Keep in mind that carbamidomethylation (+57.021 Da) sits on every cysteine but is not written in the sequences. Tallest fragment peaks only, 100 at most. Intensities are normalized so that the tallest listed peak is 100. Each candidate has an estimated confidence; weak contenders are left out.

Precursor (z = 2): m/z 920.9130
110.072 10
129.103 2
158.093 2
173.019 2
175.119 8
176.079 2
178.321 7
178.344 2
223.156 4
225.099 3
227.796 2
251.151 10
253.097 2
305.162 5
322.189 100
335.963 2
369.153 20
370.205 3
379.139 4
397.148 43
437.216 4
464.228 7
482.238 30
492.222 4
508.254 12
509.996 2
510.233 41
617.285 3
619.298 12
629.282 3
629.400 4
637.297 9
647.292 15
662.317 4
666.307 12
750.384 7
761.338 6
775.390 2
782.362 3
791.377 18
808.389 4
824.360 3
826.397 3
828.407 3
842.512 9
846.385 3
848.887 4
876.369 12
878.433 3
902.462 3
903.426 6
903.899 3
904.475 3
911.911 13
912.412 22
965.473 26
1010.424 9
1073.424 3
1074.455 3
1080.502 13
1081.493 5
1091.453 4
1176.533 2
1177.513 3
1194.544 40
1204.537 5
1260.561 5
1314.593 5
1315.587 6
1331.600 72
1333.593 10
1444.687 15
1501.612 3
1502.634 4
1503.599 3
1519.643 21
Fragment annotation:
mz,ion
322.19,y2
1331.60,y11
397.15,b4
510.23,b5
1194.54,y10
482.24,a5
965.47,y8
912.41,prec-NH3^2+
1519.64,b14
369.15,a4
791.38,y13^2+
1444.69,y12
647.29,b6
1080.50,y9
911.91,prec-H2O^2+
619.30,a6
508.25,y4
666.31,y11^2+
876.37,b8
110.07,imm(H)
1333.59,b12
251.15,internal-HL
637.30,y5
175.12,y1
750.38,y6
761.34,b7
1315.59,b12-H2O
1204.54,b11
305.16,y2-NH3
223.16,internal-HL-CO
379.14,b4-H2O
437.22,y3
492.22,b5-H2O
1502.63,b14-NH3
1091.45,b10
848.89,y14^2+
1177.51,y10-NH3
878.43,y7
629.28,b6-H2O
158.09,y1-NH3
1176.53,y10-H2O
Suggested sequence: SGDHLHNDSQIEADFR [0.99]
Calculated monoisotopic mass: 1839.8136 Da; Precursor mass error: -1.2 ppm; Explained intensity: 84%; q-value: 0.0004; Taxon: Homo sapiens

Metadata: Organism: Homo sapiens. Recorded for this sample: strain: HepG2; material: cell lysate; extract: biotinylated RNA probe streptavidin pull-down; fraction: gel band 03. Proteins were proteolysed with trypsin. Instrument of acquisition: Orbitrap Fusion Lumos.